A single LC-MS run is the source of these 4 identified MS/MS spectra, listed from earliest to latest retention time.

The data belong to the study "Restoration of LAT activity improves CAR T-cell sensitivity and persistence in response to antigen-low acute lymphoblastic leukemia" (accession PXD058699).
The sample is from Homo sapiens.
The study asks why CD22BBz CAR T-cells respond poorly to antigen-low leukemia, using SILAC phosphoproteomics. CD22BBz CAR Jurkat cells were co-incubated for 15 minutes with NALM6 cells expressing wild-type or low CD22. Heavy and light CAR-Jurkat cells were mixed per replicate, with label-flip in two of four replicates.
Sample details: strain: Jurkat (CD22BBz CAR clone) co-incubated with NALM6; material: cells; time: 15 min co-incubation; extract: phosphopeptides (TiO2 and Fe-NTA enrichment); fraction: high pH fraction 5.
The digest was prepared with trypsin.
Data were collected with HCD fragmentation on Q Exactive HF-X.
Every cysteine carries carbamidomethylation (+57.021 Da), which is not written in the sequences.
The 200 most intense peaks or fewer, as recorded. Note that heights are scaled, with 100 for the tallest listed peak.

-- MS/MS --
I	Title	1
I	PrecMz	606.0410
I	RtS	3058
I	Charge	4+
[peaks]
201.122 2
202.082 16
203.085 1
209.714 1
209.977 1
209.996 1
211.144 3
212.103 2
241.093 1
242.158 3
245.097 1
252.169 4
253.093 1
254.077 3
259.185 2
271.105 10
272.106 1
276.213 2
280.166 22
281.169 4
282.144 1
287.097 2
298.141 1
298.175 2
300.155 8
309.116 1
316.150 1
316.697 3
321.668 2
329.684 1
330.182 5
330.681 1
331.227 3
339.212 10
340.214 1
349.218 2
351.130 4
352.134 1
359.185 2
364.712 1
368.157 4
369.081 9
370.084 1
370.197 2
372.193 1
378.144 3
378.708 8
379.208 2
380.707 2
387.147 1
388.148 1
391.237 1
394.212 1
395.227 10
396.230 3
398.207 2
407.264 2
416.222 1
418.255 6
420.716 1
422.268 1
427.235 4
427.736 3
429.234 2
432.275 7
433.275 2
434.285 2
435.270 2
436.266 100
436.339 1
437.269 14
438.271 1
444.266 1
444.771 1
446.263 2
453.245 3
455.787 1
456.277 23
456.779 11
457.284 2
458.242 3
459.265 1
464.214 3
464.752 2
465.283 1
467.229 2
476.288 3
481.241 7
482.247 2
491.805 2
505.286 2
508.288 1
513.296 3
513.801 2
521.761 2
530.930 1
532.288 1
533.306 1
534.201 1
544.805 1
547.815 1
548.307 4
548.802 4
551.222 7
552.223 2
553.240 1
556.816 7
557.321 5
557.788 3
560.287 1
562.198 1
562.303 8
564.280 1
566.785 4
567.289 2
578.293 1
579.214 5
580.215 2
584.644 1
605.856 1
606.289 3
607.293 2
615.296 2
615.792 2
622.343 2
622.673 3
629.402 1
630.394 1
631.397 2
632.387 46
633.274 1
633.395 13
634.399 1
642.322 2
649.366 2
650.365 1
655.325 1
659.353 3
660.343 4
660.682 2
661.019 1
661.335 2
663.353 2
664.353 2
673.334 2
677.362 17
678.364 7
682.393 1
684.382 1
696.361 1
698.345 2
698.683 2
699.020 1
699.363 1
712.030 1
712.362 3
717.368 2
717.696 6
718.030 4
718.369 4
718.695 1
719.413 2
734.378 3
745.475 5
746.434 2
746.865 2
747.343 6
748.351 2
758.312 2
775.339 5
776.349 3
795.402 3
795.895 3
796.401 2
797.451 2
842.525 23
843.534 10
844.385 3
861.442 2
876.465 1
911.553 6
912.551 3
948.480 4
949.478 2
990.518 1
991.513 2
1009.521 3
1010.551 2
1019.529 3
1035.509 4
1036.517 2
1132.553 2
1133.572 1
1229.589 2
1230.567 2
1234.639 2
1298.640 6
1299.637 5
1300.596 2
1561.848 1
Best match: ATGNDLR(+6.02)PPPPS(+79.97)PSSDLTHPM(+15.99)K(+4.03), probability 0.90
Modifications: a heavy SILAC label on R7, phosphorylation on S12, oxidation on M21 and a SILAC label on K22
Share of listed intensity explained: 11%
Identified fragments: 395.227 y3; 1298.640 y12-H3PO4; 747.343 y13++; 1299.637 y12-H3PO4 iso1; 948.480 y8; 566.785 y10++; 1035.509 y9; 331.227 y3-CH4SO; 795.402 y15-H3PO4++; 557.788 y10-H2O++; 396.230 y3 iso1; 844.385 y15++; 734.378 b7; 1132.553 y10; 861.442 y7; 949.478 y8 iso1; 717.368 b7-NH3; 698.345 y13-H3PO4++; 1036.517 y9 iso1; 298.175 y2; 464.752 b9++; 359.185 b7-NH3++; 567.289 y10++ iso1; 212.103 b3-H2O; 746.865 y14-H3PO4++; 797.451 y7-CH4SO; 532.288 y4; 876.465 y16-H3PO4++; 990.518 y18-H3PO4++; 364.712 y6-H2O++; 416.222 b8++

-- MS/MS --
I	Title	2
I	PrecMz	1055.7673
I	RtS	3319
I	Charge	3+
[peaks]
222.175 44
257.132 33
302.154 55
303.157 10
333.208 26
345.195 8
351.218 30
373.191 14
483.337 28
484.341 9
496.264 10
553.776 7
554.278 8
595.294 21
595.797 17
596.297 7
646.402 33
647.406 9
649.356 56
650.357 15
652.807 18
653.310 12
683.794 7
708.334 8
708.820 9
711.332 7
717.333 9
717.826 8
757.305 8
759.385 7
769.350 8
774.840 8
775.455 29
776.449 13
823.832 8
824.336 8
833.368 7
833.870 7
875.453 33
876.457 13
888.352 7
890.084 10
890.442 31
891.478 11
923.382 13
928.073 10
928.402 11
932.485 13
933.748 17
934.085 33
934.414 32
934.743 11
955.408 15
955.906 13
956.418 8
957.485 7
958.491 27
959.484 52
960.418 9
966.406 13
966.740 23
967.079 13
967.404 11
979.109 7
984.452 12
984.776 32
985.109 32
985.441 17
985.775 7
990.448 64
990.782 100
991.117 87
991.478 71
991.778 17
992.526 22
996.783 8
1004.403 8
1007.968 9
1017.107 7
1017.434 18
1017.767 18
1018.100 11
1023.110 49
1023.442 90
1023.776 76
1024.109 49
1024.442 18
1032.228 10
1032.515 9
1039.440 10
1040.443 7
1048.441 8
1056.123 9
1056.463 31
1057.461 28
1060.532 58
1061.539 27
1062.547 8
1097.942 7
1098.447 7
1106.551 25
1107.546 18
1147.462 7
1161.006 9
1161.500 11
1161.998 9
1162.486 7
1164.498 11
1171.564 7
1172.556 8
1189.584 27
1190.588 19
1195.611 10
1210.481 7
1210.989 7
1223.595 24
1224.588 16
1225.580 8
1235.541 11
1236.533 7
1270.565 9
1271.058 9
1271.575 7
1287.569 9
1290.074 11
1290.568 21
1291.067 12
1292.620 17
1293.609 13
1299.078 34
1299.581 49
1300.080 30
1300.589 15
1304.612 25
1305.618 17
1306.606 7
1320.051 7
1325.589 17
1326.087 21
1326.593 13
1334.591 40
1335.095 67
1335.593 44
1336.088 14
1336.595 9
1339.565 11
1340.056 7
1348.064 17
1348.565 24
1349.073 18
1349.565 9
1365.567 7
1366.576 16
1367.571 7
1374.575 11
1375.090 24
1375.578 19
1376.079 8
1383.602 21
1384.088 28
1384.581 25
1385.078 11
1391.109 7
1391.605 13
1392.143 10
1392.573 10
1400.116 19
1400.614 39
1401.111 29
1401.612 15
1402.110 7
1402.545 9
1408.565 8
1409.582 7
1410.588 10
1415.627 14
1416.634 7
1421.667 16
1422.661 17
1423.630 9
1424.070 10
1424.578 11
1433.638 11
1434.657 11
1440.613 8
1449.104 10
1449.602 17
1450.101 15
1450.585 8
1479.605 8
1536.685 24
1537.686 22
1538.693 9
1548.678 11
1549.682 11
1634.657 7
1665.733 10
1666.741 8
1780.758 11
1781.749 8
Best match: GLMAGGR(+6.02)PEGQYS(+79.97)EDEDT(+79.97)DTDEYK(+4.03)EAK(+4.03), probability 0.90; GLMAGGR(+6.02)PEGQYS(+79.97)EDEDTDT(+79.97)DEYK(+4.03)EAK(+4.03), probability 0.05
These differ only in where the modification sits.
Modifications: a heavy SILAC label on R7, phosphorylation on S13, phosphorylation on T18, a SILAC label on K24 and a SILAC label on K27
Share of listed intensity explained: 39%
Identified fragments for the first candidate: 1023.442 prec-H3PO4+++ iso1; 1023.776 prec-H3PO4+++ iso2; 1060.532 b11; 649.356 b7; 302.154 b3; 1024.109 prec-H3PO4+++ iso3; 1023.110 prec-H3PO4+++; 222.175 y2; 875.453 b9; 646.402 y5; 351.218 y3; 483.337 y4; 1061.539 b11 iso1; 1189.584 y10-H3PO4; 333.208 y3-H2O; 1106.551 y9; 1304.612 y11-H3PO4; 1348.565 y23-H3PO4++ iso1; 1536.685 b15-H3PO4; 1223.595 b12; 1537.686 b15-H3PO4 iso1; 595.294 y10-H3PO4++; 1190.588 y10-H3PO4 iso1; 1107.546 y9 iso1; 1349.073 y23-H3PO4++ iso2; 652.807 y11-H3PO4++; 1348.064 y23-H3PO4++; 1449.602 y25-H3PO4++ iso1; 1305.618 y11-H3PO4 iso1; 595.797 y10-H3PO4++ iso1; 1422.661 b14-H3PO4 iso1; 1292.620 b13-H3PO4; 1421.667 b14-H3PO4; 1224.588 b12 iso1; 1450.101 y25-H3PO4++ iso2; 650.357 b7 iso1; 373.191 b4; 876.457 b9 iso1; 653.310 y11-H3PO4++ iso1; 1548.678 y13-H3PO4; 1424.578 y24-NH3++ iso1; 1549.682 y13-H3PO4 iso1; 1780.758 b17-H3PO4; 1449.104 y25-H3PO4++; 303.157 b3 iso1; 496.264 y8++; 1665.733 b16-H3PO4; 1424.070 y24-NH3++; 1287.569 y10; 647.406 y5 iso1; 717.333 y12-H3PO4++; 1538.693 b15-H3PO4 iso2; 484.341 y4 iso1; 1349.565 y23-H3PO4++ iso3; 823.832 y13++; 1666.741 b16-H3PO4 iso1; 824.336 y13++ iso1; 345.195 a4; 1062.547 b11 iso2; 774.840 y13-H3PO4++; 554.278 internal-EYK(+4.03)E; 1781.749 b17-H3PO4 iso1; 1004.403 y16-H3PO4++; 711.332 b14-H3PO4++; 833.870 b16-H3PO4++ iso1; 596.297 y10-H3PO4++ iso2; 833.368 b16-H3PO4++; 1634.657 b15; 888.352 y14++; 553.776 y9++

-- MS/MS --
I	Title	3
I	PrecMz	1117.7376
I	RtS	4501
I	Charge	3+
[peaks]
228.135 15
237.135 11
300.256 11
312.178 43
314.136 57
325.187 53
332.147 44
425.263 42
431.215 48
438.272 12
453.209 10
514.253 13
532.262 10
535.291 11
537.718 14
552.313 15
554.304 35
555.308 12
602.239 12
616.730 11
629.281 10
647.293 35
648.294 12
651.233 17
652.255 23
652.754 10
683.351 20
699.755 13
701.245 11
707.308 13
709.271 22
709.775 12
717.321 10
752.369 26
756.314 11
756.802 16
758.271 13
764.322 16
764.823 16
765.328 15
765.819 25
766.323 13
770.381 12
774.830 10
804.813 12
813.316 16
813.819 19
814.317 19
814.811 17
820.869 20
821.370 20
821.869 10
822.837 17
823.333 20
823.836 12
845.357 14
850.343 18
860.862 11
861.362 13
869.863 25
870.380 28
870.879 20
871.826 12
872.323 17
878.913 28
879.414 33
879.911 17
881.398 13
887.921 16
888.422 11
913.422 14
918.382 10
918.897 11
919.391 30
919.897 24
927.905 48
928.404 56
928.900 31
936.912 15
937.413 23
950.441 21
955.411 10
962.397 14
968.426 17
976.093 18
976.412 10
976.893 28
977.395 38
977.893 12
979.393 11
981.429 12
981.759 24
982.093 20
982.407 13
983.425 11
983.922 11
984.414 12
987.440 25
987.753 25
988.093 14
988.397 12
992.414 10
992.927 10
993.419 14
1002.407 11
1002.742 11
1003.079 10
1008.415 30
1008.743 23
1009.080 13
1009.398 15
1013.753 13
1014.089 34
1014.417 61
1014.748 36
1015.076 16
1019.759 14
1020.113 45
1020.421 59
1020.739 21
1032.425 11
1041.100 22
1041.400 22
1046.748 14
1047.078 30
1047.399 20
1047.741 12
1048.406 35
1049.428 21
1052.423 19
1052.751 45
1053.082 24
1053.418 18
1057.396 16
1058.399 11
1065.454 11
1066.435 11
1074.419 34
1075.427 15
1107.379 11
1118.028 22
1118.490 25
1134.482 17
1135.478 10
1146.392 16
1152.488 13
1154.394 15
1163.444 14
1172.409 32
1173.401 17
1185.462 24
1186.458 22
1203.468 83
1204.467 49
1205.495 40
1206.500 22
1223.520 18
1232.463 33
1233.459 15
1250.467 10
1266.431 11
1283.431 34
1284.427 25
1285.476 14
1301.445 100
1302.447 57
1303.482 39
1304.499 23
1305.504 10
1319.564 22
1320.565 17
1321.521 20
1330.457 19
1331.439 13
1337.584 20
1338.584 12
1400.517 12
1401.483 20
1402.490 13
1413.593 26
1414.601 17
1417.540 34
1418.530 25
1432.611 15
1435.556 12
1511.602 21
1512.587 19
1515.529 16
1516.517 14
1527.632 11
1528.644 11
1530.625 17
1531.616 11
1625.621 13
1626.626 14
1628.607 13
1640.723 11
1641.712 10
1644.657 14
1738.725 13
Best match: GHHVTDS(+79.97)ENDEPLNLNAS(+79.97)DS(+79.97)ES(+79.97)EELHR, probability 0.90
Modifications: phosphorylation on S7, phosphorylation on S18, phosphorylation on S20 and phosphorylation on S22
Share of listed intensity explained: 44%
Identified fragments: 1301.445 b11; 1203.468 b11-H3PO4; 314.136 b3-H2O; 1302.447 b11 iso1; 325.187 internal-PLN; 1204.467 b11-H3PO4 iso1; 431.215 b4; 332.147 b3; 312.178 y2; 425.263 y3; 977.395 y16-H3PO4++ iso1; 554.304 y4; 1048.406 y8-H3PO4; 647.293 b6; 1283.431 b11-H2O; 1074.419 b10-H3PO4; 1172.409 b10; 976.893 y16-H3PO4++; 752.369 y6-H3PO4; 1413.593 b13-H3PO4; 869.863 b15++; 1284.427 b11-H2O iso1; 1041.400 y17-H3PO4++; 1511.602 b13; 821.370 b15-H3PO4++ iso1; 1401.483 y11-H3PO4; 820.869 b15-H3PO4++; 683.351 y5; 813.819 b14++ iso1; 814.317 b14++ iso2; 1330.457 y10-H3PO4; 850.343 y6; 1414.601 b13-H3PO4 iso1; 872.323 y14-H3PO4++ iso1; 814.811 b14++ iso3; 651.233 b11++; 764.322 b14-H3PO4++; 813.316 b14++; 1515.529 y12-H3PO4; 1146.392 y8; 764.823 b14-H3PO4++ iso1; 1075.427 b10-H3PO4 iso1; 765.328 b14-H3PO4++ iso2; 228.135 internal-LN; 552.313 internal-PLNLN; 1154.394 b10-H2O; 845.357 b8-H3PO4; 1163.444 y9-H3PO4; 1626.626 b14 iso1; 913.422 b17-H3PO4++; 962.397 b17++; 537.718 b10-H3PO4++; 758.271 y12-H3PO4++; 881.398 y7-H3PO4; 1738.725 b15; 861.362 b15-NH3++; 1625.621 b14; 1628.607 y13-H3PO4; 514.253 b5-H2O; 1402.490 y11-H3PO4 iso1; 707.308 b13-H3PO4++; 699.755 b12++; 977.893 y16-H3PO4++ iso2; 438.272 internal-PLNL; 602.239 b11-H3PO4++; 804.813 b14-NH3++; 648.294 b6 iso1; 555.308 y4 iso1; 871.826 y14-H3PO4++; 1528.644 b14-H3PO4 iso1; 701.245 y11-H3PO4++; 237.135 internal-HV; 860.862 b15-H2O++; 1527.632 b14-H3PO4; 979.393 y7; 1640.723 b15-H3PO4; 1641.712 b15-H3PO4 iso1; 629.281 b6-H2O; 918.382 b16-NH3++; 821.869 b15-H3PO4++ iso2; 453.209 internal-HVTD; 532.262 b5

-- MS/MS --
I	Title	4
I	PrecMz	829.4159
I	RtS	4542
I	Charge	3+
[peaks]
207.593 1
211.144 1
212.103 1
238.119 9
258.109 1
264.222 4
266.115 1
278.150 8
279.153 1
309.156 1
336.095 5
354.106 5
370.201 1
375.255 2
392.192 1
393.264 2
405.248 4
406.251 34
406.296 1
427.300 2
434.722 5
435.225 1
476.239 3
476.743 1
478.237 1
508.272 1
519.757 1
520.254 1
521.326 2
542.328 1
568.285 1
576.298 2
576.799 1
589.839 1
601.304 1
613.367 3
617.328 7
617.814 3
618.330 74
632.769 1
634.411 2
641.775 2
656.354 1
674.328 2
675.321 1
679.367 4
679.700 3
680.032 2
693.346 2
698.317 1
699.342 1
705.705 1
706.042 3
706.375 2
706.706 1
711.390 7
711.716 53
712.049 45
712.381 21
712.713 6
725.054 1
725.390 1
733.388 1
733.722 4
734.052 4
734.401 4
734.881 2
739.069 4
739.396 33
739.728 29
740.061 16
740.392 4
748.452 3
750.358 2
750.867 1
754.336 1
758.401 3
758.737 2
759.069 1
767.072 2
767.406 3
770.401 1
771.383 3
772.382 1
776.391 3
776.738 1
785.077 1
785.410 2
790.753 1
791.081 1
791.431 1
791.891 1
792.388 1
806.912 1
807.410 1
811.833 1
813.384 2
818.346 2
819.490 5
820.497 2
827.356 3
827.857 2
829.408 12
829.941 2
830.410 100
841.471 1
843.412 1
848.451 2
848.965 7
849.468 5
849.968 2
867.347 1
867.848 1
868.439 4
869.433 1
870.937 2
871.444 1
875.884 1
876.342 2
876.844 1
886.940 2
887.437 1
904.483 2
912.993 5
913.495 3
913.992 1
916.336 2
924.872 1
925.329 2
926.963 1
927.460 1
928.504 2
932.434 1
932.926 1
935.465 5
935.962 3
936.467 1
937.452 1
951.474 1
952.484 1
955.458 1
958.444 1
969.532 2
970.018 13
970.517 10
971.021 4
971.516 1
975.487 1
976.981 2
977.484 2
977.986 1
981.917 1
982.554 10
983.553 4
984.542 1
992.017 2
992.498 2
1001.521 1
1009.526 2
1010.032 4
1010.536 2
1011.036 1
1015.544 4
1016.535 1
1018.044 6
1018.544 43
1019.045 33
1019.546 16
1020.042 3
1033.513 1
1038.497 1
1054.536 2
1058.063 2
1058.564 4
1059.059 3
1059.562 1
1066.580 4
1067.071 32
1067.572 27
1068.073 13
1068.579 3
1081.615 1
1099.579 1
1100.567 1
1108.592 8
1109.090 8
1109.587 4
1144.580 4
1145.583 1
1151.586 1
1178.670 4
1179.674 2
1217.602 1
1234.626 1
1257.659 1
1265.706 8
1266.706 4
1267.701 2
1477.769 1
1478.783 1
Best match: ATT(+79.97)PPNQGR(+6.02)PDSPVYANLQELK(+4.03), probability 0.95; AT(+79.97)TPPNQGR(+6.02)PDSPVYANLQELK(+4.03), probability 0.05
These differ only in where the modification sits.
Modifications: phosphorylation on T3, a heavy SILAC label on R9 and a SILAC label on K22
Share of listed intensity explained: 48%
Identified fragments for the first candidate: 711.716 y19+++; 712.049 y19+++ iso1; 1018.544 y18++; 739.396 y13++; 1019.045 y18++ iso1; 1067.071 y19++; 1067.572 y19++ iso1; 712.381 y19+++ iso2; 1019.546 y18++ iso2; 970.018 y17++; 1068.073 y19++ iso2; 982.554 y8; 970.517 y17++ iso1; 1265.706 y11; 1108.592 y20-H3PO4++; 1109.090 y20-H3PO4++ iso1; 848.965 y15++; 712.713 y19+++ iso3; 819.490 y7; 336.095 b3-H2O; 354.106 b3; 912.993 y16++; 849.468 y15++ iso1; 1266.706 y11 iso1; 1178.670 y10; 971.021 y17++ iso2; 1010.032 y18-NH3++; 264.222 y2; 1058.564 y19-NH3++; 983.553 y8 iso1; 1109.587 y20-H3PO4++ iso2; 748.452 y6; 1020.042 y18++ iso3; 1068.579 y19++ iso3; 913.495 y16++ iso1; 1059.059 y19-NH3++ iso1; 1010.536 y18-NH3++ iso1; 820.497 y7 iso1; 1058.063 y19-H2O++; 521.326 y4; 634.411 y5; 904.483 y16-NH3++; 393.264 y3; 849.968 y15++ iso2; 1179.674 y10 iso1; 1267.701 y11 iso2; 375.255 y3-H2O; 1477.769 y13; 1081.615 y9; 1038.497 b19-H2O++; 589.839 y10++; 656.354 internal-PPNQGR(+6.02); 1478.783 y13 iso1; 913.992 y16++ iso2; 971.516 y17++ iso3; 1059.562 y19-NH3++ iso2; 309.156 internal-PPN; 1011.036 y18-NH3++ iso2